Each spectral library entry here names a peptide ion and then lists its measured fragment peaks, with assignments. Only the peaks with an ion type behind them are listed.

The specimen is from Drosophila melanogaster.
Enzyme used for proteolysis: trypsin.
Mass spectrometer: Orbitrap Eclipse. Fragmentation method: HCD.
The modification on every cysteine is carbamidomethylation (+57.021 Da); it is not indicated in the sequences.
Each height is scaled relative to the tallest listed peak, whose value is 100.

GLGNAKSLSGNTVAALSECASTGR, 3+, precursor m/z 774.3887
161.092 <4> = int. ST-CO
171.113 <8> = b2
173.129 <6> = int. SL-CO
175.119 <10> = y1
189.087 <5> = int. ST
201.124 <6> = int. SL
228.134 <4> = b3
232.141 <5> = y2
242.150 <4> = int. VAA
333.188 <8> = y3
396.188 <5> = b5-NH3
413.215 <6> = b5
420.220 <15> = y4
491.258 <13> = y5
500.265 <5> = b11^2
541.783 <26> = b12-H2O^2
550.789 <22> = b12^2
591.318 <12> = b13-H2O^2
626.836 <5> = b14-H2O^2
627.332 <6> = b14-NH3^2
635.843 <4> = b14^2
651.288 <32> = y6
741.423 <7> = b8
780.330 <36> = y7
828.454 <6> = b9
849.351 <5> = y8-H2O
867.361 <100> = y8
885.476 <7> = b10
980.445 <43> = y9
999.521 <10> = b11
1051.482 <40> = y10
1082.556 <13> = b12-H2O
1100.567 <15> = b12
1104.509 <6> = y11-H2O
1122.518 <65> = y11
1199.632 <4> = b13
1221.585 <5> = y12
1341.710 <4> = b15
Confidence: 99%

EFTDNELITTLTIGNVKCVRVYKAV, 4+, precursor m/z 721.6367
187.144 <20> = int. IT-CO
197.128 <7> = int. IT-H2O
199.180 <13> = int. LI-CO
215.139 <17> = int. IT
217.082 <10> = int. TD
227.175 <8> = int. LI
230.077 <10> = int. DN
244.092 <15> = int. NE
249.123 <53> = a2
259.108 <14> = b2-H2O
277.119 <10> = b2
331.125 <10> = int. TDN
357.177 <13> = int. NEL
359.120 <12> = int. DNE
360.156 <14> = b3-H2O
460.167 <12> = int. TDNE
472.204 <10> = int. DNEL
589.224 <7> = b5-H2O
641.367 <12> = y17^3
668.381 <7> = y11^2
696.892 <44> = y12^2
718.267 <26> = b6-H2O
735.450 <7> = y6
736.278 <8> = b6
753.434 <31> = y13^2
803.957 <76> = y14^2
831.351 <8> = b7-H2O
832.342 <7> = b7-NH3
849.360 <7> = b7
860.499 <36> = y15^2
911.023 <40> = y16^2
952.541 <10> = y17-H2O^2
961.547 <100> = y17^2
994.550 <20> = y8
1018.089 <46> = y18^2
1074.629 <15> = y19^2
1122.643 <20> = y9
1392.776 <19> = y12
1505.860 <7> = y13
Confidence: 99%

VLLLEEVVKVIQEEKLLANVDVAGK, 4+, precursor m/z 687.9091
185.165 <100> = a2
186.124 <7> = y2-H2O
199.180 <36> = int. LL-CO
204.134 <16> = y2
213.160 <78> = b2
215.139 <9> = int. LE-CO
227.175 <28> = int. LL
243.134 <12> = int. LE
258.145 <5> = y3-NH3
259.093 <6> = int. EE
275.172 <19> = y3
326.244 <24> = b3
356.218 <8> = int. LLE
358.161 <6> = int. EEV
372.177 <8> = int. LEE
374.240 <16> = y4
471.246 <5> = int. LEEV
485.260 <8> = int. LLEE
489.266 <10> = y5
564.342 <7> = y11^2
588.335 <7> = y6
697.418 <5> = b6
702.377 <22> = y7
727.753 <13> = y20^3
757.414 <7> = y14^2
770.767 <21> = y21^3
773.413 <42> = y8
796.476 <5> = b7
808.462 <37> = y22^3
813.955 <11> = y15^2
846.155 <62> = y23^3
863.487 <14> = y16^2
883.851 <10> = y24^3
886.496 <51> = y9
927.536 <21> = y17^2
977.070 <20> = y18^2
999.580 <31> = y10
1023.641 <8> = b9
1026.597 <14> = y19^2
1082.114 <8> = y20-H2O^2
1091.124 <14> = y20^2
1127.674 <10> = y11
1147.143 <5> = y21-NH3^2
1155.643 <20> = y21^2
1212.185 <6> = y22^2
Confidence: 99%